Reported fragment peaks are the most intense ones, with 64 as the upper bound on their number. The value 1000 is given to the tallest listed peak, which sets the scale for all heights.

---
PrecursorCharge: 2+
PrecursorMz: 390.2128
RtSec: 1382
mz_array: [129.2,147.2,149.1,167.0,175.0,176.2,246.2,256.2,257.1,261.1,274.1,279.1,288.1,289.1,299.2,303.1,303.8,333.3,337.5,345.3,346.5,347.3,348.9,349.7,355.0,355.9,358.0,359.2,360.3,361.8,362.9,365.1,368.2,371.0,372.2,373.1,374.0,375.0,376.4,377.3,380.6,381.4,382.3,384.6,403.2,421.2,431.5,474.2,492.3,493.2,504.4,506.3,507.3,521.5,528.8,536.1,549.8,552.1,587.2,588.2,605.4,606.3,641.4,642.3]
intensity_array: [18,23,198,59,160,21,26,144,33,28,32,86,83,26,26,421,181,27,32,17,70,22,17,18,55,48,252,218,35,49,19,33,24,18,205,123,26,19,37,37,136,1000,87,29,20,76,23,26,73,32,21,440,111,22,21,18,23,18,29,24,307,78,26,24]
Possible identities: {"SSVM[Oxidation]AIR": "99%"}
Elemental formula: C31H58N10O11S
Monoisotopic mass: 778.4007 Da
Precursor error: +13.2 ppm
Explained intensity: 58%
Order not shown by the fragments: I6-R7
Identified fragments:
147.2  a2
175.0  b2 or y1
246.2  a3
256.2  b3-H2O
274.1  b3
288.1  y2
303.1  y5++
359.2  y3
360.3  y3 iso1
381.4  precursor-H2O++
421.2  b4
474.2  b5-H2O
492.3  b5
493.2  b5 iso1
506.3  y4
507.3  y4 iso1
605.4  y5
606.3  y5 iso1

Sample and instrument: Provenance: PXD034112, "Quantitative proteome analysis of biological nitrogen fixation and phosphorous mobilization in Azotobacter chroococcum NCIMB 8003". Sample details: organism: Azotobacter chroococcum; strain: NCIMB 8003; material: cells. Digestion was done with trypsin. The instrument in this experiment was Orbitrap Fusion; ions were fragmented by CID. Fragment tolerance: 0.5 m/z.